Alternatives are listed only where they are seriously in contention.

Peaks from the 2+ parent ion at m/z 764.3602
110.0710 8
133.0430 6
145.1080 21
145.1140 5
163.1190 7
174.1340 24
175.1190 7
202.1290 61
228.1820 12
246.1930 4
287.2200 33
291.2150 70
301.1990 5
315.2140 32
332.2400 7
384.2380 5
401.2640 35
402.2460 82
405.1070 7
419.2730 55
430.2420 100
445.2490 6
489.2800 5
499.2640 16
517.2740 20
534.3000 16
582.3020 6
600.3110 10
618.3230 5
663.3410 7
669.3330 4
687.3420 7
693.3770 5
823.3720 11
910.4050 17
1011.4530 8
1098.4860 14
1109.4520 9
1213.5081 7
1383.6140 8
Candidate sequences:
* [iTRAQ4plex]-GIDSTSC[Carbamidomethyl]EDQK[iTRAQ4plex] (near certain)
Chemical formula: C55[13C]6H102N16[15N]2O25S
Theoretical neutral mass: 1526.7126 Da
Share of listed intensity explained: 88%
Cleavages seen: 10 of 10
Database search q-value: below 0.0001
Source protein: C-type lectin domain family 2, member m (Clec2m, Q8C634)
Protein's organism: Mus musculus
Order taken from the database: none
Peak identities:
291.2150 → y(1)
419.2730 → y(2)
534.3000 → y(3)
663.3410 → y(4)
823.3720 → y(5)
910.4050 → y(6)
1011.4530 → y(7)
1098.4860 → y(8)
1213.5081 → y(9)
202.1290 → b(1)
315.2140 → b(2)
430.2420 → b(3)
517.2740 → b(4)
618.3230 → b(5)
1109.4520 → b(9)
401.2640 → y(2)-H2O
499.2640 → b(4)-H2O
600.3110 → b(5)-H2O
687.3420 → b(6)-H2O
174.1340 → a(1)
287.2200 → a(2)
402.2460 → a(3)
489.2800 → a(4)
405.1070 → internal-C[Carbamidomethyl]ED
133.0430 → immonium C(cam)
145.1080 → whole tag

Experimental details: Species of origin: Mus musculus. Conditions of this sample: material: sperm; itraq mix: Cmtm4 knockout and wild type. Digestion: trypsin. Measured on Q Exactive.